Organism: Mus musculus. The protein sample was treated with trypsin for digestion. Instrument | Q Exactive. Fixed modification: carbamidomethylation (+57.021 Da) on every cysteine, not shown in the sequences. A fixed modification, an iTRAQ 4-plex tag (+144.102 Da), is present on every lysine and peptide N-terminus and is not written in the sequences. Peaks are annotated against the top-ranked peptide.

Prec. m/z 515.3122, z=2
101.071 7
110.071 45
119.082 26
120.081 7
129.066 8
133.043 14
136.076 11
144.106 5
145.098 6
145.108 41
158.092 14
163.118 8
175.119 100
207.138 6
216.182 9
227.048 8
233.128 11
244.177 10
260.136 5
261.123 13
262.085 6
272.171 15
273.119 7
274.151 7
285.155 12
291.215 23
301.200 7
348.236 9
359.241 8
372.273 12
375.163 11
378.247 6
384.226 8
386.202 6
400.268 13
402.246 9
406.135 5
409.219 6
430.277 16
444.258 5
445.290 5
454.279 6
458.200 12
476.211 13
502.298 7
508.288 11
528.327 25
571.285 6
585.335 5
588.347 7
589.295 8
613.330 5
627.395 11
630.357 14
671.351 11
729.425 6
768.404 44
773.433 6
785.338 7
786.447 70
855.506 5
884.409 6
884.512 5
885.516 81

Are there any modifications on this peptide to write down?
No reportable modification.

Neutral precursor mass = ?
1028.610 Da, i.e. (m/z − 1.00728) × 2.

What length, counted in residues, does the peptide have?
8 residues long.

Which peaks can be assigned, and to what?
imm(Q) (101.071), tag ion (145.108), y1-NH3 (158.092), y1 (175.119), a1 (216.182), b1 (244.177), y2-NH3 (273.119), int GVQ (285.155), b2 (301.200), a3 (372.273), int GVQV (384.226), y3-NH3 (386.202), b3 (400.268), y4 (502.298), b4 (528.327), y5-NH3 (613.330), b5 (627.395), y5 (630.357), y6 (729.425), y7 (786.447), b7 (855.506)

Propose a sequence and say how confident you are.
VGVQVLDR (secure)

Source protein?
Protein O-glucosyltransferase 2 (Poglut2, Q9JHP7), residues 85 to 92.

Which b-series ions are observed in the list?
b1, b2, b3, b4, b5 and b7.